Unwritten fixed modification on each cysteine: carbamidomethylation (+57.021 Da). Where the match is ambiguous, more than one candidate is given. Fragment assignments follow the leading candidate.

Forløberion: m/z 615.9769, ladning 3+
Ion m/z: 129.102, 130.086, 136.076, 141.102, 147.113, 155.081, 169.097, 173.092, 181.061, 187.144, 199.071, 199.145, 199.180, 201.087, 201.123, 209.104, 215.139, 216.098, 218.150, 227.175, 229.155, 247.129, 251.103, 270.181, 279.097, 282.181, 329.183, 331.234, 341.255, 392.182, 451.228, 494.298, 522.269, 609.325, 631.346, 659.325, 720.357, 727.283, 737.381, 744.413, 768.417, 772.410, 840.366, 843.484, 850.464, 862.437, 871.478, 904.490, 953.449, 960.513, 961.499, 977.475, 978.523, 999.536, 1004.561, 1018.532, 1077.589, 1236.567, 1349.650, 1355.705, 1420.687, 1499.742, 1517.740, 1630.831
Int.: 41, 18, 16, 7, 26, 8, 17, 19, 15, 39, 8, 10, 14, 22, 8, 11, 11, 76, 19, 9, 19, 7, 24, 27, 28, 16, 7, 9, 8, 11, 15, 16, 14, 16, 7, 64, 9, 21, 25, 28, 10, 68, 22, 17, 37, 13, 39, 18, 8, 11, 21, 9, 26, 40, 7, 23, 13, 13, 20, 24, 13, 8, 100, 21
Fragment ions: 129.10 [y1-H2O] | 130.09 [y1-NH3] | 136.08 [imm(Y)] | 147.11 [y1] | 199.07 [b2-NH3] | 216.10 [b2] | 282.18 [int. LPA] | 329.18 [b3] | 862.44 [y7] | 977.48 [y8] | 1236.57 [y10] | 1349.65 [y11] | 1420.69 [y12] | 1499.74 [y13-H2O] | 1517.74 [y13] | 1630.83 [y14]
Peptide: SQLPALCVDHYTNSLK
Est. probability: 99%
Competing matches: -
Mods: only the fixed ones
Elemental formula: C80H128N22O26S
Theoretical neutral mass: 1844.9091 Da
Precursor error: -0.1 ppm
Backbone bonds with an ion: 8 of 15
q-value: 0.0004
Source protein: CS domain-containing protein (NEMVEDRAFT_v1g245344, A7SHP9)
Residues: 580-595
Observed mass: 1844.909 Da
Order not fixed by the main ion series: S1-Q2, C7-V8, H10-L15

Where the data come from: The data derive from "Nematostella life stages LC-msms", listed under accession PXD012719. The material is from Nematostella vectensis. Peptides were produced with trypsin as the protease. Measured on Q Exactive. Peaks come from MaxQuant's processed lists, in which most multiply charged fragments are given as 1+.